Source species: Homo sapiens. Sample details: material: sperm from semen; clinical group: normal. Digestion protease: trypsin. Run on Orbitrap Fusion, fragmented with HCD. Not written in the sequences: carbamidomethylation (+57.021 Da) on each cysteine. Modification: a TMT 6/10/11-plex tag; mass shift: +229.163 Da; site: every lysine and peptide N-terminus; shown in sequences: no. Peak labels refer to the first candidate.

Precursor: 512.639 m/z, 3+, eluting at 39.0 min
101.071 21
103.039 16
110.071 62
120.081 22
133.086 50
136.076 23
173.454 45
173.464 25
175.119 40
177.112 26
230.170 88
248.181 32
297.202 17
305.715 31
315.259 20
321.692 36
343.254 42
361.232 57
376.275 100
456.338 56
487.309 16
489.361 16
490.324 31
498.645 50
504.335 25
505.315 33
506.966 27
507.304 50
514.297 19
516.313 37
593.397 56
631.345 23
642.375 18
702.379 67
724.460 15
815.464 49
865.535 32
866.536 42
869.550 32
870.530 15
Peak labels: y1 +R = 175.119 | y4 +LVE = 516.313 | y5 +D = 631.345 | y6 +A = 702.379 | y7 +L = 815.464 | b1 +L = 343.254 | b2 +L = 456.338 | b3 +H = 593.397 | b3²⁺ = 297.202 | b4²⁺ +Q = 361.232 | a1 = 315.259 | p-NH3³⁺ = 506.966 | imm(Q) = 101.071 | imm(H) = 110.071 | intact tag = 230.170
Putative peptide: LLHQLADLVER
Assignment confidence: 0.90
Modified residues: only the fixed ones
Molecular formula: C66[13C]4H119N18[15N]O19
Monoisotopic mass: 1534.9034 Da
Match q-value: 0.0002
Protein: Retinaldehyde dehydrogenase 3 (ALDH1A3, P47895)
Position in protein: 99-109
Neutral mass: 1534.895 Da